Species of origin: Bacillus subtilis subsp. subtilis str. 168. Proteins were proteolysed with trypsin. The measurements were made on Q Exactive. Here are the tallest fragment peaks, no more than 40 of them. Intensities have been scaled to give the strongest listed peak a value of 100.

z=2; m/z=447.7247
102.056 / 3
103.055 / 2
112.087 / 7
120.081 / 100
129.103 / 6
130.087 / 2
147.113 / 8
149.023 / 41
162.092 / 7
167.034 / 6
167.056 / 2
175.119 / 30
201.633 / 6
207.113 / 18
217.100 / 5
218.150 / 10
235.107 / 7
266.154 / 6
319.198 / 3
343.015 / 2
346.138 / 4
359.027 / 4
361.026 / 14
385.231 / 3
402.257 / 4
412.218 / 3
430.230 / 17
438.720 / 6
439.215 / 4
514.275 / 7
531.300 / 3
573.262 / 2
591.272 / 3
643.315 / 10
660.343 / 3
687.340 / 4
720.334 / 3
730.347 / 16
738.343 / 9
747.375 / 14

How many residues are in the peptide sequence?
A total of 7 residues.

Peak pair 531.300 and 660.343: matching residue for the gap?
The interval measures 129.043 and matches glutamate (E), residue mass 129.043.

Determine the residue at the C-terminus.
R = arginine.

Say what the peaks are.
y1 +R at 175.119; y3 +AR at 402.257; y4 +E at 531.300; y4++ at 266.154; y5 +E at 660.343; y6 +S at 747.375; b2 +FS at 235.107; b6 at 720.334; y3-NH3 at 385.231; y4-NH3 at 514.275; y5-NH3 at 643.315; y6-NH3 at 730.347; b2-H2O at 217.100; b3-H2O at 346.138; a2 at 207.113; precursor-H2O++ at 438.720; precursor-NH3++ at 439.215; imm(E) at 102.056; imm(R-NH3) at 112.087; imm(F) at 120.081

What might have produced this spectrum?
* FSEEARR [99%]

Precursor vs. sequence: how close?
Error in ppm: -0.8 (calculated m/z 447.7250).